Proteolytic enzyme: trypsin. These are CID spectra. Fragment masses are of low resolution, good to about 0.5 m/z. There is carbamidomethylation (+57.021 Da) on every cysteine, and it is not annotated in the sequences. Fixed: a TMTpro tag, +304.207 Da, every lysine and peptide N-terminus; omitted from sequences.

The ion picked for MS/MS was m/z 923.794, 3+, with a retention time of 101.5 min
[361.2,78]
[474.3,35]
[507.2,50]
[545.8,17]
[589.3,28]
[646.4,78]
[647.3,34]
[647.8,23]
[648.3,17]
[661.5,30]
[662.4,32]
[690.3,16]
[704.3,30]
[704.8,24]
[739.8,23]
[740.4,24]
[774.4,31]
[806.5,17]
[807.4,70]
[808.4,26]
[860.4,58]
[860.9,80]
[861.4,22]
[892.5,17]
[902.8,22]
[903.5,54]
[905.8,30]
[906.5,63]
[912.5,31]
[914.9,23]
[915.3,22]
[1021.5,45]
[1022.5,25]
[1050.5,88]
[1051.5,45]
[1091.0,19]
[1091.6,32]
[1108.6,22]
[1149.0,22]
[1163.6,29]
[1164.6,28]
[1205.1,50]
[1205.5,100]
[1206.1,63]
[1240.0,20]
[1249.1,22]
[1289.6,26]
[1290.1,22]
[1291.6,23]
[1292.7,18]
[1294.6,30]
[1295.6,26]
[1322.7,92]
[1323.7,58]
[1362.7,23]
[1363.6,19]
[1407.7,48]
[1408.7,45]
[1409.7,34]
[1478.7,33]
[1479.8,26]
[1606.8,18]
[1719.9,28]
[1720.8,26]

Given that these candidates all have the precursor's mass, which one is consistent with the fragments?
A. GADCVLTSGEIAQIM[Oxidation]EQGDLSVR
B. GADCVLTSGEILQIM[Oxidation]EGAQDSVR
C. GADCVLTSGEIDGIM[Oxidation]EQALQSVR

A
Matched b and y ion counts: 19 for A, 10 for B and 8 for C.

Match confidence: 99%
Labelled peaks: {"y3": 361.2, "y4": 474.3, "y5": 589.3, "y6": 646.4, "y6+i": 647.3, "b10(2+)": 647.8, "b4-H2O": 690.3, "b11(2+)": 704.3, "b12(2+)": 740.4, "y7": 774.4, "b5": 807.4, "b5+i": 808.4, "b14(2+)": 860.9, "a6": 892.5, "y8": 903.5, "b7": 1021.5, "b7+i": 1022.5, "y9": 1050.5, "y9+i": 1051.5, "b18(2+)": 1091.0, "b8": 1108.6, "b19(2+)": 1149.0, "y10": 1163.6, "b20(2+)": 1205.5, "b21-H2O(2+) or b21-NH3(2+)": 1240.0, "b21(2+)": 1249.1, "b22-H2O(2+) or b22-NH3(2+)": 1289.6, "y11": 1291.6, "y11+i": 1292.7, "b10": 1294.6, "b10+i": 1295.6, "y12": 1362.7, "y12+i": 1363.6, "b11": 1407.7, "b11+i": 1408.7, "b12": 1478.7, "b12+i": 1479.8, "b13": 1606.8, "b14": 1719.9, "b14+i": 1720.8}